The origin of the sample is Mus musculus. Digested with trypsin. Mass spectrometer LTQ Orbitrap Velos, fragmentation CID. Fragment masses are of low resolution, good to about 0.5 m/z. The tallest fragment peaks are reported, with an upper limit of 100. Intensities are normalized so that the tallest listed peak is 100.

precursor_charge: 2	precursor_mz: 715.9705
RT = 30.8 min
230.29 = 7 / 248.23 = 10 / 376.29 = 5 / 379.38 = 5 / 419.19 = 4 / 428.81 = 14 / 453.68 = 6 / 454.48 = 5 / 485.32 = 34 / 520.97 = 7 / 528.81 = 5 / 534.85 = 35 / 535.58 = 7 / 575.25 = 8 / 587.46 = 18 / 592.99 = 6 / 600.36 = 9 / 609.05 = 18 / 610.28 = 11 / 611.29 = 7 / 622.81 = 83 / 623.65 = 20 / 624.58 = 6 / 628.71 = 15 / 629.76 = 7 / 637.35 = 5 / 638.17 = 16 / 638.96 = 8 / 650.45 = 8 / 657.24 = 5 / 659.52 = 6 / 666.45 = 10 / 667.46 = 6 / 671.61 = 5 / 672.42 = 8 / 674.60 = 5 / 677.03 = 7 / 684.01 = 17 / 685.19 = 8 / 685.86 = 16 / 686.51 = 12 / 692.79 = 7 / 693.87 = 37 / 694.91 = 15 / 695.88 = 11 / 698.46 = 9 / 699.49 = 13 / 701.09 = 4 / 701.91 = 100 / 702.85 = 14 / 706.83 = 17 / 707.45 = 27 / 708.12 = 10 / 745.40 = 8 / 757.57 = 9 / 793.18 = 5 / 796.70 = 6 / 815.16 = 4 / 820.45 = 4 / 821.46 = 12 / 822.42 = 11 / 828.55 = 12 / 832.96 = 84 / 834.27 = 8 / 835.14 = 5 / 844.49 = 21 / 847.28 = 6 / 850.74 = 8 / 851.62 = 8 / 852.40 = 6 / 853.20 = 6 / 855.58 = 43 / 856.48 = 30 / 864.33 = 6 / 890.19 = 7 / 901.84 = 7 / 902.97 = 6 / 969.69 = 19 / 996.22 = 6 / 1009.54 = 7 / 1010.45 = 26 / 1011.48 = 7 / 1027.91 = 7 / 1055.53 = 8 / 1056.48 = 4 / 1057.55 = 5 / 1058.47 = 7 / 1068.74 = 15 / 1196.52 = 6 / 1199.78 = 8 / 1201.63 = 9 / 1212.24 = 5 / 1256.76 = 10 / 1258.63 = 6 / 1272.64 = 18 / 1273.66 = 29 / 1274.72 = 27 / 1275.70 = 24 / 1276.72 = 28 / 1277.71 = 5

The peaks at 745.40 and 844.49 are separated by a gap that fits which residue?
The gap is 99.09, which matches valine (V), residue mass 99.07.

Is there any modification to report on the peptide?
Yes, the peptide bears a TMT 6/10/11-plex tag on the N-terminus and a TMT 6/10/11-plex tag on K1.

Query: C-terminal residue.
R, arginine.

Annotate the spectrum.
575.25	y5
745.40	y7
844.49	y8
587.46	b1
686.51	b2
757.57	b3
428.81	b4++
969.69	b5
485.32	b5++
1068.74	b6
534.85	b6++
1199.78	b7
600.36	b7++
1256.76	b8
706.83	prec-H2O++

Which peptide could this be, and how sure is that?
(tmt)-K(tmt)VAVLVMGR (99%)

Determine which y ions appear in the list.
y5, y7 and y8.

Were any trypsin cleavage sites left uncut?
1, C-terminal to K1.

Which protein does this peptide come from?
GDH/6PGL endoplasmic bifunctional protein (H6pd, Q8CFX1), residues 739 to 747.

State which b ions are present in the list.
b1, b2, b3, b4, b5, b6, b7 and b8.